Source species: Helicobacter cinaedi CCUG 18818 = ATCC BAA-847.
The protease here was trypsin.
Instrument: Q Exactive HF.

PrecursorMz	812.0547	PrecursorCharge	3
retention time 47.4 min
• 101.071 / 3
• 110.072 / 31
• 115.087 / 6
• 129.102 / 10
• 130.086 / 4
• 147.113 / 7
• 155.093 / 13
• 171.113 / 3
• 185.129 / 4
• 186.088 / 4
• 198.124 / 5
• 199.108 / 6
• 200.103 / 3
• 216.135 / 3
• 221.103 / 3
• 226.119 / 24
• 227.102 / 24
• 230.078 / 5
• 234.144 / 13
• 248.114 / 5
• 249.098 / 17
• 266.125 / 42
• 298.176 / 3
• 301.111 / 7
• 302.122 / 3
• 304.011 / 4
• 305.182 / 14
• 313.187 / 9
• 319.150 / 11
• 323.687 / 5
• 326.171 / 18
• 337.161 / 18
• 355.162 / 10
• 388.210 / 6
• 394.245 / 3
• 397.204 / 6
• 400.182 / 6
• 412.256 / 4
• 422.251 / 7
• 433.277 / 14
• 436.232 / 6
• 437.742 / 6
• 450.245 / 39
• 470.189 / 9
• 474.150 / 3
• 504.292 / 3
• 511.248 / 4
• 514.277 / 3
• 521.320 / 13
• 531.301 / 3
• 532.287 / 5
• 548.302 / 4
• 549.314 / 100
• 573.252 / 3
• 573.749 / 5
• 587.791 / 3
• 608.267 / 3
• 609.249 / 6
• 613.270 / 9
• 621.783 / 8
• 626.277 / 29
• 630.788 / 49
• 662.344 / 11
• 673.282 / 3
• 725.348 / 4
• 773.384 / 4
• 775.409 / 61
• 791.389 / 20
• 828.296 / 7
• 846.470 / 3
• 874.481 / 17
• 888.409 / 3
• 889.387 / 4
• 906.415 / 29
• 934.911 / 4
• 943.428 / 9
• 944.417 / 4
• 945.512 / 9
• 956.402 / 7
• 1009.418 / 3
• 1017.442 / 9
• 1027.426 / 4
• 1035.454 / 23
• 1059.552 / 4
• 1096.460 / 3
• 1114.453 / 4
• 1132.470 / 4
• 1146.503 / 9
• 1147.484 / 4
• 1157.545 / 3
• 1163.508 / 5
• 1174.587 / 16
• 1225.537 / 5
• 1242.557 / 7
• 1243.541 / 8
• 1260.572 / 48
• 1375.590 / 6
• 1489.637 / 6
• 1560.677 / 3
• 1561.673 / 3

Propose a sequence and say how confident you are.
HQAIVPEVANDPQEN(deam)ENDKASK
Confidence in the match: very strong

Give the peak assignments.
101.071 = Imm-Q, 110.072 = Imm-H, 129.102 = y1-H2O, 130.086 = y1-NH3, 147.113 = y1, 171.113 = int VA, 185.129 = int AI, 186.088 = int AN, 198.124 = int PQ-CO, 199.108 = int PE-CO, 200.103 = int QA, 216.135 = y2-H2O, 226.119 = int PQ, 227.102 = int PE, 230.078 = int ND, 234.144 = y2, 248.114 = b2-H2O, 249.098 = b2-NH3, 266.125 = b2, 305.182 = y3, 313.187 = int QAI, 319.150 = b3-H2O, 323.687 = b6 2+, 326.171 = int VPE, 337.161 = b3, 355.162 = int PQE, 388.210 = b7 2+, 400.182 = int VAND, 412.256 = int QAIV, 422.251 = a4, 433.277 = y4, 437.742 = b8 2+, 450.245 = b4, 470.189 = int DPQE, 474.150 = int N(deam)END, 511.248 = int PEVAN, 521.320 = a5, 531.301 = b5-H2O, 532.287 = b5-NH3, 548.302 = y5, 549.314 = b5, 573.252 = y10-H2O 2+, 573.749 = y10-NH3 2+, 587.791 = b11 2+, 621.783 = y11-H2O 2+, 626.277 = int PEVAND, 630.788 = y11 2+, 662.344 = y6, 773.384 = y7-H2O, 775.409 = b7, 791.389 = y7, 874.481 = b8, 888.409 = y8-H2O, 889.387 = y8-NH3, 906.415 = y8, 943.428 = y17 2+, 945.512 = b9, 1017.442 = y9-H2O, 1035.454 = y9, 1059.552 = b10, 1163.508 = y10, 1174.587 = b11, 1242.557 = y11-H2O, 1243.541 = y11-NH3, 1260.572 = y11, 1375.590 = y12, 1489.637 = y13, 1560.677 = y14, 1561.673 = y14 M+1

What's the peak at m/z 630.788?
The m/z 630.788 peak is y11 2+, meaning the last 11 residues (PQENENDKASK), charge 2+.

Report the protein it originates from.
HrgA protein (hrgA, A0AAI8MQ74), residues 79 to 100.

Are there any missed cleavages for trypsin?
1, on the C-terminal side of K19.